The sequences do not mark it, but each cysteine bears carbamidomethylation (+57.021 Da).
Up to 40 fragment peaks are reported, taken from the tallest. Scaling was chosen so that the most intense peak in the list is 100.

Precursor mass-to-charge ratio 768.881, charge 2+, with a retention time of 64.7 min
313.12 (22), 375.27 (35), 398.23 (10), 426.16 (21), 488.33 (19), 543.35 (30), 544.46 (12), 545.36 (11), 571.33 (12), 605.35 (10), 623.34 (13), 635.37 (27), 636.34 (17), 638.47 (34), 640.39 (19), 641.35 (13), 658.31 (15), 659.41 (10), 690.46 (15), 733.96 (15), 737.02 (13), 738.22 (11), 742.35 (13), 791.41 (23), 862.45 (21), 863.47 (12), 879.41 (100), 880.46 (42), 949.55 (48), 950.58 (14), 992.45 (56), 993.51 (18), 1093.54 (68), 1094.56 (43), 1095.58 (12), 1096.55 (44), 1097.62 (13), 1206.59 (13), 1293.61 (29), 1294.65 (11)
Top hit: NESLTLEDFLAER
Confidence in the match: 99%
Chemical formula: C66H105N17O25
Monoisotopic mass: 1535.7468 Da
Explained intensity: 63%
Bonds covered: 8 of 12
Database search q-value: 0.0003
Protein match: Cell division control protein (TCDM_09073, V5AQX1)
Organism: Trypanosoma cruzi
Order not fixed by the main ion series: N1-E2, E7-D8, A11-R13
Fragment assignments: 879.41 -> y7, 1093.54 -> y9, 992.45 -> y8, 1094.56 -> y9 13C, 880.46 -> y7 13C, 375.27 -> y3, 638.47 -> y11-H2O²⁺, 1293.61 -> y11, 635.37 -> y5, 313.12 -> b3-H2O, 426.16 -> b4-H2O, 862.45 -> y7-NH3, 488.33 -> y4, 640.39 -> b6-H2O, 993.51 -> y8 13C, 658.31 -> b6, 1206.59 -> y10, 863.47 -> y7-NH3 13C, 1294.65 -> y11 13C

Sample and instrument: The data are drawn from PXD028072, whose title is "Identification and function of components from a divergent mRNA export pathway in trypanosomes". Species: Trypanosoma cruzi Dm28c. Proteolysis was carried out with trypsin. Instrument for these spectra: LTQ Orbitrap XL ETD. Fragments were measured at unit resolution, so match them within 0.5 m/z.